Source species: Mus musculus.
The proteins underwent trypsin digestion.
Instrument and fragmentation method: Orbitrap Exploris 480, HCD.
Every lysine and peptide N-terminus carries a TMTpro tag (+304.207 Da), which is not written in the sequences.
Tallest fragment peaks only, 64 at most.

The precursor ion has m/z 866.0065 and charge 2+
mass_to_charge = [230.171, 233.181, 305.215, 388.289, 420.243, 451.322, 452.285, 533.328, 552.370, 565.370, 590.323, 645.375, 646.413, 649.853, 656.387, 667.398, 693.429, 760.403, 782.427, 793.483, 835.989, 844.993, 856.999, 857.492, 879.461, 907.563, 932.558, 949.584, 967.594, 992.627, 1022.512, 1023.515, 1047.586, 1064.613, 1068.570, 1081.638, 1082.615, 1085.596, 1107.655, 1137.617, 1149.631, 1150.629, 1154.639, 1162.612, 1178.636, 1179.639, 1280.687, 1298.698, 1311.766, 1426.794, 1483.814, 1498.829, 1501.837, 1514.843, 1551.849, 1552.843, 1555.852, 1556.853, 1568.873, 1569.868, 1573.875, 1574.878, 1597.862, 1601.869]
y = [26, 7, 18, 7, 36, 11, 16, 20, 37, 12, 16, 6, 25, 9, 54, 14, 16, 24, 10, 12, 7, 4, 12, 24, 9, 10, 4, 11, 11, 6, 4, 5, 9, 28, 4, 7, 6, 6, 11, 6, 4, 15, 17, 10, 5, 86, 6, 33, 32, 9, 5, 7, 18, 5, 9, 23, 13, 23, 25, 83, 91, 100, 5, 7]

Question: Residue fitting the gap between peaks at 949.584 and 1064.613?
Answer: The difference is 115.029, which corresponds to aspartate (D), residue mass 115.027.

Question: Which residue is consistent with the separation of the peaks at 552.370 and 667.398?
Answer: The step is 115.028; aspartate (D) has residue mass 115.027 and matches it.

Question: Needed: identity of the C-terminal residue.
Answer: Lysine, symbol K.

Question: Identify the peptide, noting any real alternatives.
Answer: {"DLLFRDDTK": "99%"}

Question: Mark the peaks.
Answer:
305.215 → intact tag
420.243 → b1+
451.322 → y1+
533.328 → b2+
552.370 → y2+
590.323 → b7++
646.413 → b3+
656.387 → y8++
667.398 → y3+
782.427 → y4+
793.483 → b4+
856.999 → p-H2O++
857.492 → p-NH3++
932.558 → b5-NH3+
949.584 → b5+
1047.586 → b6-NH3+
1064.613 → b6+
1068.570 → y6-NH3+
1085.596 → y6+
1162.612 → b7-NH3+
1179.639 → b7+
1280.687 → b8+
1311.766 → y8+

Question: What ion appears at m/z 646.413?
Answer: The peak at m/z 646.413 is b3+: the first 3 residues (DLL), charge 1+.

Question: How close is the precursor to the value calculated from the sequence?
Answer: We calculate m/z 866.0003, so the error is +7.2 ppm.